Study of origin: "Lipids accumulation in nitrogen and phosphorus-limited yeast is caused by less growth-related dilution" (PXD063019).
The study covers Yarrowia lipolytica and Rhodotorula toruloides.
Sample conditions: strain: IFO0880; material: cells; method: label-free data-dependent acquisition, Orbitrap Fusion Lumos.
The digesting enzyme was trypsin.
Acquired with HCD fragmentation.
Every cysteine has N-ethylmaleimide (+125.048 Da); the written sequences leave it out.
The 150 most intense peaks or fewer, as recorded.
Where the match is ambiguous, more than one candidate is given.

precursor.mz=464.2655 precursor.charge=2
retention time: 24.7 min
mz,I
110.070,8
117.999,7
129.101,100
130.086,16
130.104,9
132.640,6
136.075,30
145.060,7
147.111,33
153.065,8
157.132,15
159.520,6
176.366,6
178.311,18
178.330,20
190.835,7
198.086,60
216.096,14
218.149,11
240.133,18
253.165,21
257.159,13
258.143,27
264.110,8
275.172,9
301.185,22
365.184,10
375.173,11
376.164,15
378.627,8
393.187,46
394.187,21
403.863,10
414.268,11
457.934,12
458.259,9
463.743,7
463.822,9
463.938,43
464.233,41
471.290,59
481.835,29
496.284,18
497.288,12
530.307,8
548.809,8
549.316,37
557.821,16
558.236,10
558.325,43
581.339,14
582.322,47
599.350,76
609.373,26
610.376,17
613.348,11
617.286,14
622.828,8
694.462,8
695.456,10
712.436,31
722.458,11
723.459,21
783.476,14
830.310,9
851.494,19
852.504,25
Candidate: GSAIQGPVAK 99%
Mods: none
Precursor error: -2.2 ppm
Explained intensity: 38%
Cleavages seen: 7 of 9
Source protein: 60S ribosomal protein l23 (FGENESH: predicted gene_9.274, A0A061AUT5)
Location: 115-124
Taxon: Rhodotorula toruloides
Precursor neutral mass: 926.516 Da
Peaks accounted for: 147.11 = y1; 218.15 = y2; 414.27 = y4; 471.29 = y5; 599.35 = y6; 712.44 = y7; 783.48 = y8; 145.06 = b2; 216.10 = b3; 129.10 = y1-H2O; 130.09 = y1-NH3; 582.32 = y6-NH3; 852.50 = y9-H2O; 198.09 = b3-H2O; 130.10 = y1-H2O+i